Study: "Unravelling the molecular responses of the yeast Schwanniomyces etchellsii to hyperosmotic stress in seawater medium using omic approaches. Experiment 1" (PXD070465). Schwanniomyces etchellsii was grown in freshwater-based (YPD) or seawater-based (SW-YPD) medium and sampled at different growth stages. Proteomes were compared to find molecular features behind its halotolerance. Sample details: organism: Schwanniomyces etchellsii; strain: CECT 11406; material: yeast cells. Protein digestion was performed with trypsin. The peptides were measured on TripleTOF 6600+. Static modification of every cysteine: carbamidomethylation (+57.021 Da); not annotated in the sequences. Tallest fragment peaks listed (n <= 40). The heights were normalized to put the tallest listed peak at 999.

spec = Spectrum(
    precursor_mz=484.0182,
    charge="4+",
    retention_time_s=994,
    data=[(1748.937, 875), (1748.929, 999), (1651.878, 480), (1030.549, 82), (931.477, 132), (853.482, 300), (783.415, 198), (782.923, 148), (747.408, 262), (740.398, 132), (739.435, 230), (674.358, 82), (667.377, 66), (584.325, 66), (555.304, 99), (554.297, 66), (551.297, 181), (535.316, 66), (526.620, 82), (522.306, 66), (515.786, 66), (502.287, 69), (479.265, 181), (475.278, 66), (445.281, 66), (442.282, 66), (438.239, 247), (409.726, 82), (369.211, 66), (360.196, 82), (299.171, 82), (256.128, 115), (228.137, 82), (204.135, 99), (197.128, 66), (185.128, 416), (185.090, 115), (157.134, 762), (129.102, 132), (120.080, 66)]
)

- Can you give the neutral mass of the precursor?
  1932.044 Da, i.e. (m/z − 1.00728) × 4.

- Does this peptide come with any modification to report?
  Nope.

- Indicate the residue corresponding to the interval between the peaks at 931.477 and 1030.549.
  Subtraction gives 99.072, which matches the residue mass of valine (V) (99.068).

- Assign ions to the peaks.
  204.135 [y2 +GK], 445.281 [y4 +LQ], 674.358 [y6 +ND], 931.477 [y8 +EK], 1030.549 [y9 +V], 515.786 [y9(2+)], 747.408 [y13(2+)], 782.923 [y14(2+) +A], 1651.878 [y15 +S], 551.297 [y15(3+)], 1748.929 [y16 +P], 185.128 [b2 +AI], 369.211 [b4 +PS], 129.102 [y1-18], 535.316 [b6-18], 157.134 [a2], 185.090 [int(PS)], 256.128 [int(PSA)], 299.171 [int(LQG)]

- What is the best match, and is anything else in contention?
  AIPSALVNHVEKNDLQGK
P(correct): 0.99

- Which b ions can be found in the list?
  b2 and b4.

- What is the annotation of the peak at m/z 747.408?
  m/z 747.408 is assigned as y13(2+), that is, the last 13 residues (LVNHVEKNDLQGK), charge 2+.

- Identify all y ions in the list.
  y2, y4, y6, y8, y9, y13, y14, y15 and y16.

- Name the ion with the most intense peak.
  It is y16 at m/z 1748.929: the last 16 residues (PSALVNHVEKNDLQGK), charge 1+.